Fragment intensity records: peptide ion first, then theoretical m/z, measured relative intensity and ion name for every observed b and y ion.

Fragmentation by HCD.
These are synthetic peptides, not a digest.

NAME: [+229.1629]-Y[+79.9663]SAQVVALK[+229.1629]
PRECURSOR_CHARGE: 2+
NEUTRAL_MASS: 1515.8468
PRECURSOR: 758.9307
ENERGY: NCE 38
376.276 = 100 = y1
473.200 = 35 = b1
489.360 = 44 = y2
560.232 = 17 = b2
560.397 = 64 = y3
631.269 = 19 = b3
659.465 = 40 = y4
758.534 = 15 = y5
858.396 = 36 = b5
886.592 = 8 = y6
957.464 = 27 = b6
957.629 = 4 = y7
1028.502 = 21 = b7
1044.661 = 9 = y8
1141.586 = 10 = b8

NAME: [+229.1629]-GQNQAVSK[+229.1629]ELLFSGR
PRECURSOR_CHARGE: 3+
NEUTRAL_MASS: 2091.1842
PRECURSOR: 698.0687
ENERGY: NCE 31
175.119 = 75 = y1
232.140 = 19 = y2
287.192 = 38 = b1
319.172 = 31 = y3
415.250 = 38 = b2
466.241 = 38 = y4
529.293 = 38 = b3
579.325 = 25 = y5
589.858 = 6 = y8^2
633.374 = 31 = y9^2
636.377 = 25 = b8^2
657.352 = 50 = b4
682.909 = 19 = y10^2
700.899 = 100 = b9^2

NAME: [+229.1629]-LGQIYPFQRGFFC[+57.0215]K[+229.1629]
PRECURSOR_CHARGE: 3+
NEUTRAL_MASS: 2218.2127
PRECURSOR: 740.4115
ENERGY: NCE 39
343.254 = 59 = b1
376.276 = 66 = y1
400.276 = 30 = b2
522.287 = 5 = y6^2
528.334 = 100 = b3
536.306 = 34 = y2
586.316 = 7 = y7^2
641.418 = 96 = b4
666.885 = 16 = b9^2
683.375 = 46 = y3
695.396 = 8 = b10^2
708.376 = 41 = y9^2
789.908 = 28 = y10^2
804.482 = 84 = b5
830.443 = 12 = y4
842.464 = 5 = b12^2
846.450 = 19 = y11^2
887.465 = 50 = y5
910.479 = 8 = y12^2
938.990 = 58 = y13^2
1048.603 = 11 = b7
1415.745 = 9 = y9

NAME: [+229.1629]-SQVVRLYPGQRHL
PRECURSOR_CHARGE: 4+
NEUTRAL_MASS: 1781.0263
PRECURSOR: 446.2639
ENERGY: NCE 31
132.102 = 18 = y1
269.161 = 7 = y2
277.164 = 2 = y4^2
317.202 = 2 = b1
354.201 = 14 = y6^2
400.253 = 26 = b5^2
425.262 = 10 = y3
445.261 = 22 = b2
456.795 = 45 = b6^2
505.298 = 51 = b11^3
538.327 = 100 = b7^2
544.329 = 9 = b3
550.984 = 72 = b12^3
553.320 = 18 = y4
570.325 = 2 = y9^2
610.342 = 24 = y5
615.364 = 16 = b9^2
619.859 = 6 = y10^2
669.394 = 4 = y11^2
679.393 = 6 = b10^2
707.395 = 13 = y6
733.423 = 2 = y12^2
757.444 = 14 = b11^2
870.458 = 2 = y7

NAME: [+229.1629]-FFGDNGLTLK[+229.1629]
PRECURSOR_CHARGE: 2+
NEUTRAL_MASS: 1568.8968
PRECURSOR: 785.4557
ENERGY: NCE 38
376.276 = 100 = y1
377.239 = 86 = b1
489.360 = 42 = y2
524.307 = 31 = b2
581.328 = 12 = b3
590.407 = 47 = y3
597.340 = 1 = y9^2
696.355 = 78 = b4
703.492 = 11 = y4
760.513 = 22 = y5
810.398 = 19 = b5
867.420 = 25 = b6
874.556 = 44 = y6
980.504 = 22 = b7
989.583 = 5 = y7
1046.604 = 20 = y8
1081.552 = 15 = b8
1193.673 = 25 = y9
1194.636 = 18 = b9

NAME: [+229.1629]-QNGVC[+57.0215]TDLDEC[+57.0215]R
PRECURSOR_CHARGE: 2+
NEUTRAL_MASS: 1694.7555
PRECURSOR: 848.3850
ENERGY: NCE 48
175.119 = 90 = y1
335.150 = 100 = y2
358.229 = 62 = b1
404.169 = 6 = y6^2
464.192 = 79 = y3
472.272 = 39 = b2
529.293 = 64 = b3
579.219 = 6 = y4
628.362 = 32 = b4
692.303 = 35 = y5
788.392 = 6 = b5
1004.467 = 8 = b7

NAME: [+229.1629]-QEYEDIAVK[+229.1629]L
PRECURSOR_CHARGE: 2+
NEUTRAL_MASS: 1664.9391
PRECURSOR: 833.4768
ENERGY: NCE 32
358.229 = 60 = b1
487.271 = 57 = b2
489.360 = 68 = y2
588.428 = 35 = y3
650.335 = 21 = b3
659.465 = 46 = y4
767.930 = 100 = b9^2
772.549 = 71 = y5
779.377 = 27 = b4
887.576 = 21 = y6
894.404 = 91 = b5
1007.488 = 26 = b6
1016.619 = 14 = y7
1078.525 = 32 = b7
1177.594 = 30 = b8
1179.682 = 23 = y8
1308.725 = 18 = y9

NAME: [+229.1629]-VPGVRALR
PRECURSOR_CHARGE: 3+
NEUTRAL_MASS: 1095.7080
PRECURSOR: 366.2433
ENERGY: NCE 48
175.119 = 69 = y1
258.174 = 1 = y4^2
288.203 = 10 = y2
307.708 = 2 = y5^2
329.239 = 100 = b1
336.219 = 3 = y6^2
359.240 = 20 = y3
369.745 = 9 = b5^2
384.746 = 14 = y7^2
426.291 = 8 = b2
483.313 = 23 = b3
515.341 = 3 = y4
582.381 = 2 = b4
768.484 = 1 = y7

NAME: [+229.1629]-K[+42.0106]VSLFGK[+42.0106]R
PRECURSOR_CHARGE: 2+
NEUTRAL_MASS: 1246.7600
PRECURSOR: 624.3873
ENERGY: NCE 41
175.119 = 87 = y1
345.224 = 4 = y2
400.276 = 100 = b1
402.246 = 12 = y3
499.344 = 39 = b2
549.314 = 17 = y4
586.376 = 65 = b3
662.398 = 8 = y5
699.460 = 46 = b4
749.430 = 45 = y6
846.529 = 23 = b5
848.499 = 41 = y7
903.550 = 19 = b6

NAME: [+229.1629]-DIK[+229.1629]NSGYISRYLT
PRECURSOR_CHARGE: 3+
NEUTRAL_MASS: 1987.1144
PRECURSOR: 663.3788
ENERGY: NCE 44
120.066 = 6 = y1
233.150 = 4 = y2
345.197 = 100 = b1
408.273 = 13 = b3^2
458.281 = 17 = b2
465.295 = 11 = b4^2
508.811 = 13 = b5^2
537.321 = 60 = b6^2
552.314 = 3 = y4
618.853 = 61 = b7^2
639.346 = 6 = y5
675.395 = 14 = b8^2
718.911 = 10 = b9^2
752.430 = 4 = y6
765.927 = 2 = y11^2
822.470 = 4 = y12^2
915.493 = 5 = y7
972.515 = 5 = y8
1059.547 = 4 = y9
1173.590 = 5 = y10

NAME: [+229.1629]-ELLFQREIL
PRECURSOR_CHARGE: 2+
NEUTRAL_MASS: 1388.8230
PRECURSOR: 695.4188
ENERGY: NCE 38
132.102 = 7 = y1
245.186 = 10 = y2
359.213 = 74 = b1
472.297 = 53 = b2
508.808 = 44 = b6^2
530.330 = 9 = y4
573.329 = 54 = b7^2
585.381 = 100 = b3
629.871 = 22 = b8^2
658.388 = 10 = y5
732.449 = 47 = b4
805.457 = 20 = y6
860.508 = 20 = b5
918.541 = 20 = y7
1031.625 = 27 = y8

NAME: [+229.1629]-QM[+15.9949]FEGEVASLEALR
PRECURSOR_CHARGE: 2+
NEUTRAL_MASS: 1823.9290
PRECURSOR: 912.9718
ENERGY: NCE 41
175.119 = 100 = y1
288.203 = 10 = y2
358.229 = 94 = b1
359.240 = 62 = y3
488.283 = 9 = y4
505.264 = 9 = b2
601.367 = 11 = y5
652.333 = 4 = b3
688.399 = 11 = y6
759.436 = 13 = y7
781.375 = 7 = b4
858.504 = 25 = y8
967.439 = 19 = b6
987.547 = 5 = y9
1044.568 = 33 = y10
1066.508 = 3 = b7
1137.545 = 2 = b8
1173.611 = 11 = y11
1224.577 = 2 = b9
1320.679 = 14 = y12